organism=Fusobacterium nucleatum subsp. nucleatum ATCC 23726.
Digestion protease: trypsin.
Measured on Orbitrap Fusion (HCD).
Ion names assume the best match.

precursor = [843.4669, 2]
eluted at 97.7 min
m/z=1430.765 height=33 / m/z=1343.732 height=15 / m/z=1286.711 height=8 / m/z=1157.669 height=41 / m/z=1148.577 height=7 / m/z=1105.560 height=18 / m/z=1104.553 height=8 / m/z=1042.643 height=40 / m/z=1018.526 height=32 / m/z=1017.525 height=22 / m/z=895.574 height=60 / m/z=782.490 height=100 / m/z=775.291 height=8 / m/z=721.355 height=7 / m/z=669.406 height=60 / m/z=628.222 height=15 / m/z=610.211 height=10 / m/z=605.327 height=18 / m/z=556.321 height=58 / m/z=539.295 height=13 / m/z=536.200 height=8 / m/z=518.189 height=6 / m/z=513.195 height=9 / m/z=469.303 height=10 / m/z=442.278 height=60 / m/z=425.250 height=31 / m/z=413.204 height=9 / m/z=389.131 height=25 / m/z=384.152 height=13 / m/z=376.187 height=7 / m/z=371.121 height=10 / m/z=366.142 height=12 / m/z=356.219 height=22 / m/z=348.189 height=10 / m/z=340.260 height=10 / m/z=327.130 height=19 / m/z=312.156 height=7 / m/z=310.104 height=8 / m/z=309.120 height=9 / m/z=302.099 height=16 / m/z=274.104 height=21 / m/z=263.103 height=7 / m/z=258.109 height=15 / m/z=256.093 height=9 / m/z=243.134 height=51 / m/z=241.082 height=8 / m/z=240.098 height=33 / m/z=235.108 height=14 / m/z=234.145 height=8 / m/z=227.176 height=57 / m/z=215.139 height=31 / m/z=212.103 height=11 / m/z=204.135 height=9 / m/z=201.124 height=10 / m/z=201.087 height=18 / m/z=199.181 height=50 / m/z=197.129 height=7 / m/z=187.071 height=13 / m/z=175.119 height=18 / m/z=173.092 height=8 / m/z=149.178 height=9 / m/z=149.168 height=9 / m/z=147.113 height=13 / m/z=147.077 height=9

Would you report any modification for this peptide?
Nope.

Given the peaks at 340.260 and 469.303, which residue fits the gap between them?
The interval measures 129.043 and matches glutamate (E), residue mass 129.043.

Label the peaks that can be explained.
147.113 = y1 +K; 234.145 = y2 +S; 348.189 = y3 +N; 605.327 = y6 +GTV; 1017.525 = y10; 1104.553 = y11 +S; 227.176 = b2 +IL; 340.260 = b3 +L; 469.303 = b4 +E; 199.181 = a2; 256.093 = int. DGT-H2O; 274.104 = int. DGT; 356.219 = int. LLE; 413.204 = int. PSLD

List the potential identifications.
ILLELSPSLDGTVNSK
Reliability: confident, 99%